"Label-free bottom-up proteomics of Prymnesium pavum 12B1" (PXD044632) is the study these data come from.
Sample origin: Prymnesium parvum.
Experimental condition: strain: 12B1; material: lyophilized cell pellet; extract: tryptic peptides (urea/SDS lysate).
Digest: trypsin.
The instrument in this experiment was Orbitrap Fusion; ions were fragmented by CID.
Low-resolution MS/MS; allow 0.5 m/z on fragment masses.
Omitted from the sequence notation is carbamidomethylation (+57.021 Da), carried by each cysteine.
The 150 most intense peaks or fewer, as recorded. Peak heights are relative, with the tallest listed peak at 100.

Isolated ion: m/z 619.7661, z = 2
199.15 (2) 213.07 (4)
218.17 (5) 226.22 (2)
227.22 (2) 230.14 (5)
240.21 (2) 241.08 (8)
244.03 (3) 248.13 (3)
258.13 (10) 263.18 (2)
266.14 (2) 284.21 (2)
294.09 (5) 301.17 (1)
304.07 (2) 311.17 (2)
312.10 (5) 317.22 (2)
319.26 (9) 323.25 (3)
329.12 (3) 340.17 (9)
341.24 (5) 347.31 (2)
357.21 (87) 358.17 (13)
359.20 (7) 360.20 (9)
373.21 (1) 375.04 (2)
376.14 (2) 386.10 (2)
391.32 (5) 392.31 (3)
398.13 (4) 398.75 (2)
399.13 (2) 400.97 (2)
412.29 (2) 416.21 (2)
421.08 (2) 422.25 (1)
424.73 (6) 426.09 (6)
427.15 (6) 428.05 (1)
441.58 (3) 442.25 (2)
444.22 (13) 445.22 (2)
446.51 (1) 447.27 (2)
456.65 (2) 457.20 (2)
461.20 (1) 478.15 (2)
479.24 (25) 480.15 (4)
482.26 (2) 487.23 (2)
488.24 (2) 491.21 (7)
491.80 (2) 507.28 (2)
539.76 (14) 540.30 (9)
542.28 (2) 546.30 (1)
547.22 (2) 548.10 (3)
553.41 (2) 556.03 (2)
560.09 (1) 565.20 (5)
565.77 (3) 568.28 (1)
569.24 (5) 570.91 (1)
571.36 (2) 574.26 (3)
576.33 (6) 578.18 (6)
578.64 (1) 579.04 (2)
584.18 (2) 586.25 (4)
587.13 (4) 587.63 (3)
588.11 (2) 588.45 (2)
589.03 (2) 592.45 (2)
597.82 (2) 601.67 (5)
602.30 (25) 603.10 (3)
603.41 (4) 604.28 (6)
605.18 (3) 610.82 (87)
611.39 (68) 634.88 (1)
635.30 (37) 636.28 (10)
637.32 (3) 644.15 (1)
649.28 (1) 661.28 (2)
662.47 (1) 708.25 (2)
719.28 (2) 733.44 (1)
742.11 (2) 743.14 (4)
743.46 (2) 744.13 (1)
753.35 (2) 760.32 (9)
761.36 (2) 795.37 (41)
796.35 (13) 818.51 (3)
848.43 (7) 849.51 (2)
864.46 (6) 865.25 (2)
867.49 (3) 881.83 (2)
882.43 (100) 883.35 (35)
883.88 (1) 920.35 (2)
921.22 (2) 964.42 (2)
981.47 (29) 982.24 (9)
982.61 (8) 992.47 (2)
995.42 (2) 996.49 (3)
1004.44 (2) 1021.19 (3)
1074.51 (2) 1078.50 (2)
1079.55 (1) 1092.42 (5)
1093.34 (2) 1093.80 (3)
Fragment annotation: y2+ +AK (218.17), y3+ +T (319.26), y4+ +C (479.24), y6+ +GV (635.30), y7+ +C (795.37), y8+ +S (882.43), y9+ +V (981.47), y10+ +P (1078.50), y10++ (539.76), b2+ +CP (258.13), b3+ +V (357.21), b4+ +S (444.22), b5+ +C (604.28), b7+ +GV (760.32), b8+ +C (920.35), b10+ +TA (1092.42), y8-H2O+ (864.46), y9-NH3+ (964.42), b2-NH3+ (241.08), b3-NH3+ (340.17), b5-H2O+ (586.25), a2+ (230.14), a3+ (329.12), a4+ (416.21), parent-H2O++ (610.82), b3+ M+1 (358.17), b4+ M+1 (445.22), y4+ M+1 (480.15), b5+ M+1 (605.18), y6+ M+1 (636.28), b7+ M+1 (761.36), y7+ M+1 (796.35), y8+ M+1 (883.35), y10+ M+1 (1079.55), b10+ M+1 (1093.34)
Proposed peptides:
1. CPVSCGVCTAK	0.99
Chemical formula: C48H83N15O17S3 | Calculated monoisotopic mass: 1237.5254 Da | Error: -6.2 ppm | Bonds covered: 9 of 10 | Measured neutral mass: 1237.518 Da